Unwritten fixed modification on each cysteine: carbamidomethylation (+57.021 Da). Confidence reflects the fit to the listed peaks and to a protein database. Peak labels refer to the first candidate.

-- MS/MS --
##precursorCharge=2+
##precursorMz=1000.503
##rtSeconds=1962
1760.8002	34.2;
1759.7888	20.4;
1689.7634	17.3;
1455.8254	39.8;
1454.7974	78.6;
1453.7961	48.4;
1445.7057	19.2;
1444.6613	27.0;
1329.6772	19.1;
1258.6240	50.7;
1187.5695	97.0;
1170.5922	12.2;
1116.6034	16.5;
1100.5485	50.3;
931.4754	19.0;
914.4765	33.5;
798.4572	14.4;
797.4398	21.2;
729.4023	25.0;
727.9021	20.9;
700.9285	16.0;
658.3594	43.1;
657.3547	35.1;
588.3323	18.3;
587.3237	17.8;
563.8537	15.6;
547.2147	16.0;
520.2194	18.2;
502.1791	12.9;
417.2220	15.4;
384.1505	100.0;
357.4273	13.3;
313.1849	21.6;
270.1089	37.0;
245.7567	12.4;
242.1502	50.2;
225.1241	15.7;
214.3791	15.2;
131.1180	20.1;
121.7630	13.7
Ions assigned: 242.1502 (internal GAI), 270.1089 (b2), 313.1849 (internal GAIA), 384.1505 (b3), 547.2147 (b4), 657.3547 (y6), 931.4754 (y8), 1453.7961 (y14), 1454.7974 (y14 isotope)
Rank 1: (+26)-DQNYPGAIAIHHPNVAEK
Est. probability: 0.35
Next best: another sequence or form 0.65
Measured neutral mass: 1998.991 Da

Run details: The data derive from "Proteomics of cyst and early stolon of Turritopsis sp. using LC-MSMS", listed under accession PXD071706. The enzyme used for digestion was trypsin. Mass spectrometer LTQ Orbitrap, fragmentation HCD.